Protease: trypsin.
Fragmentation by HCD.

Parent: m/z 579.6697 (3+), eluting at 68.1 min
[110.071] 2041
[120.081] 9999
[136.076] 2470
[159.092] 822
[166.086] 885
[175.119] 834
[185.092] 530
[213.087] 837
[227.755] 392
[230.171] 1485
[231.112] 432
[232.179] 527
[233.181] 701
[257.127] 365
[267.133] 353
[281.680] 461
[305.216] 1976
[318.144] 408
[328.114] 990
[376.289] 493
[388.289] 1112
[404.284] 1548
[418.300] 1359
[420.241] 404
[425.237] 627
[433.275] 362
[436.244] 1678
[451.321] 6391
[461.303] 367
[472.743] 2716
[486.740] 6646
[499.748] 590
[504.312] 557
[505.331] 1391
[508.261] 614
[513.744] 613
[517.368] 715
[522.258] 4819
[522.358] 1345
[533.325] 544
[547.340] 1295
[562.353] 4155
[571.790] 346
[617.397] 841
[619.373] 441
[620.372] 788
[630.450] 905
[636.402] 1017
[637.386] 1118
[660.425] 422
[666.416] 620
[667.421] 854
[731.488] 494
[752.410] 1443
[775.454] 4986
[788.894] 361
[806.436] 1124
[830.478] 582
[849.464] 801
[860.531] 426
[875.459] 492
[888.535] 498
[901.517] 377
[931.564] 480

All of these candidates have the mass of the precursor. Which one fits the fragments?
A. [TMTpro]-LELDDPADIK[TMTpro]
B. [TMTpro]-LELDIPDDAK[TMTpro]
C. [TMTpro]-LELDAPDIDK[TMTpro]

B: [TMTpro]-LELDIPDDAK[TMTpro].

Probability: 99%
Explained peaks: 451.321 y1; 522.358 y2; 637.386 y3; 752.410 y4; 849.464 y5; 425.237 y5(2+); 418.300 b1; 547.340 b2; 660.425 b3; 775.454 b4; 888.535 b5; 505.331 y2-NH3; 619.373 y3-H2O; 328.114 internal-PDD; 305.216 whole tag